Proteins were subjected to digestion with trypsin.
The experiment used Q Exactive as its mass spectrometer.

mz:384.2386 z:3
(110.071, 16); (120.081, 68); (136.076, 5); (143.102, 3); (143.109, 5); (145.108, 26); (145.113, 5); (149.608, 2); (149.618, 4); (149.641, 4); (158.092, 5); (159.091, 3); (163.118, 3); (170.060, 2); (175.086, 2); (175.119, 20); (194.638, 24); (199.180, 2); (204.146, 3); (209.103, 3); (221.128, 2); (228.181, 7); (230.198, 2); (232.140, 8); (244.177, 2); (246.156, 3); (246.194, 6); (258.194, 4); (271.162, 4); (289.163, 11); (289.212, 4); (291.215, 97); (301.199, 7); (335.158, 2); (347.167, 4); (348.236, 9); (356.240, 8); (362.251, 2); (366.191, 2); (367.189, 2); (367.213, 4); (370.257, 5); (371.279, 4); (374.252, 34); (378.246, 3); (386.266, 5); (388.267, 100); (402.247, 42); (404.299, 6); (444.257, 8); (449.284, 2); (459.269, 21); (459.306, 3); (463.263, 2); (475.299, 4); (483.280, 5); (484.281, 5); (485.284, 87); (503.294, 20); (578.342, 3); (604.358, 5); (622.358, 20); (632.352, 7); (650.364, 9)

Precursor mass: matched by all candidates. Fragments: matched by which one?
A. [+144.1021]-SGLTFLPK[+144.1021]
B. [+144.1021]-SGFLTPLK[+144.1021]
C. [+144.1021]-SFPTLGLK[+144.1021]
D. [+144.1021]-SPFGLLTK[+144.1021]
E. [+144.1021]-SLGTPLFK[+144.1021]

[+144.1021]-SGLTFLPK[+144.1021], candidate A.

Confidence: 0.99
Peak identities:
| m/z | ion |
|---|---|
| 120.081 | F immonium |
| 145.108 | whole tag |
| 194.638 | y2++ |
| 204.146 | a1 |
| 232.140 | b1 |
| 289.163 | b2 |
| 291.215 | y1 |
| 370.257 | y2-H2O |
| 374.252 | a3 |
| 388.267 | y2 |
| 402.247 | b3 |
| 475.299 | a4 |
| 485.284 | b4-H2O |
| 503.294 | b4 |
| 632.352 | b5-H2O |
| 650.364 | b5 |